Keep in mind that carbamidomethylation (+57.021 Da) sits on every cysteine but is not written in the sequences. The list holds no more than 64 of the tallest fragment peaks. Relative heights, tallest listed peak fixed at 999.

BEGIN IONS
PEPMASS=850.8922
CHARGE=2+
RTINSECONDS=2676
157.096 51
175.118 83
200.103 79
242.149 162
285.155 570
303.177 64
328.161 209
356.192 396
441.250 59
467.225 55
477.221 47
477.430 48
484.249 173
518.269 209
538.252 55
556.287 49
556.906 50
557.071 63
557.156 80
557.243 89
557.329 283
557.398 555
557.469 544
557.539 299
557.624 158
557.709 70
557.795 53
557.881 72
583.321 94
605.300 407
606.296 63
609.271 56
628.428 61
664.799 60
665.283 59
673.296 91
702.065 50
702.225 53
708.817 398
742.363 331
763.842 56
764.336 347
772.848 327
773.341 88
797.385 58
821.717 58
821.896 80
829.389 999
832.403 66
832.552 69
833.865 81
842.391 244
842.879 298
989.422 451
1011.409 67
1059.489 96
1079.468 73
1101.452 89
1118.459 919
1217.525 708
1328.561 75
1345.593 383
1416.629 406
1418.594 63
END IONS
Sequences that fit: {"[Carbamyl]-LQAQVECSHSSQQR": 0.99}
Modifications: carbamylation on the N-terminus
Monoisotopic mass: 1699.7696 Da
Precursor error: +0.1 ppm
Bond coverage: 12 of 13
Organism: Homo sapiens
Peak annotations: 829.39 [y7]; 1118.46 [y9]; 1217.53 [y10]; 285.16 [b2]; 989.42 [y8]; 605.30 [y5]; 1416.63 [y12]; 708.82 [y12^2]; 356.19 [b3]; 1345.59 [y11]; 764.34 [y13-NH3^2]; 742.36 [y6]; 772.85 [y13^2]; 842.39 [prec-NH3^2]; 328.16 [internal QAQ]; 518.27 [y4]; 484.25 [b4]; 583.32 [b5]; 673.30 [y11^2]; 1101.45 [y9-NH3]; 175.12 [y1]; 200.10 [internal QA]; 1328.56 [y11-NH3]; 1079.47 [b9-NH3]; 303.18 [y2]; 763.84 [b13^2]; 609.27 [y10^2]; 467.23 [b4-NH3]; 157.10 [b1]

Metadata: Derived from Homo sapiens. Sample details: strain: NB4; material: cells; medium: RPMI-1640; method: label-free nanoLC-MS/MS, Q Exactive, Top10 HCD. Proteins were digested with trypsin. Spectra were acquired by HCD fragmentation.